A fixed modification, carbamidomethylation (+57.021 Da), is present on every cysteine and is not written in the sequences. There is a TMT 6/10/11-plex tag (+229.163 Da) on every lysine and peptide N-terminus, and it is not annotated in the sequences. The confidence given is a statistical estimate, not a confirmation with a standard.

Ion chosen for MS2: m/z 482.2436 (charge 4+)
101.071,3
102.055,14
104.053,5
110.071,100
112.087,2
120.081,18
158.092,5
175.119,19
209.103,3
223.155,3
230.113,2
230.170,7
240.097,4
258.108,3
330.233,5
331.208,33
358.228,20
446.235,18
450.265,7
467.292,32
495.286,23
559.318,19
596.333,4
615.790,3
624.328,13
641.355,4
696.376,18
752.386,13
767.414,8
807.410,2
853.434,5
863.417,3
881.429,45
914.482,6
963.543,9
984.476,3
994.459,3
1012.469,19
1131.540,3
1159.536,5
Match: QHEQEMFAHLDGVR, probability 99%
Mods: only the fixed ones | Chemical formula: C80[13C]4H129N24[15N]O25S | Share of listed intensity explained: 95% | Bond coverage: 12 of 13 | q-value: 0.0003 | Species: Nematostella vectensis
Labelled peaks: 175.119 = y1 | 331.208 = y3 | 446.235 = y4 | 559.318 = y5 | 696.376 = y6 | 767.414 = y7 | 914.482 = y8 | 358.228 = b1 | 495.286 = b2 | 624.328 = b3 | 752.386 = b4 | 881.429 = b5 | 1012.469 = b6 | 1159.536 = b7 | 615.790 = b8++ | 158.092 = y1-NH3 | 863.417 = b5-H2O | 994.459 = b6-H2O | 330.233 = a1 | 467.292 = a2 | 596.333 = a3 | 853.434 = a5 | 984.476 = a6 | 1131.540 = a7 | 209.103 = int. AH | 230.113 = int. EQ-CO | 240.097 = int. EQ-H2O | 258.108 = int. EQ | 101.071 = immonium Q | 102.055 = immonium E | 104.053 = immonium M | 110.071 = immonium H | 112.087 = immonium R-NH3 | 120.081 = immonium F | 230.170 = tag ion

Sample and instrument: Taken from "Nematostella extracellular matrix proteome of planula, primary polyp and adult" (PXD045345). The sample under study is from Nematostella vectensis. Recorded for this sample: material: decellularized mesoglea (extracellular matrix). The digest was prepared with trypsin. Recorded on Q Exactive.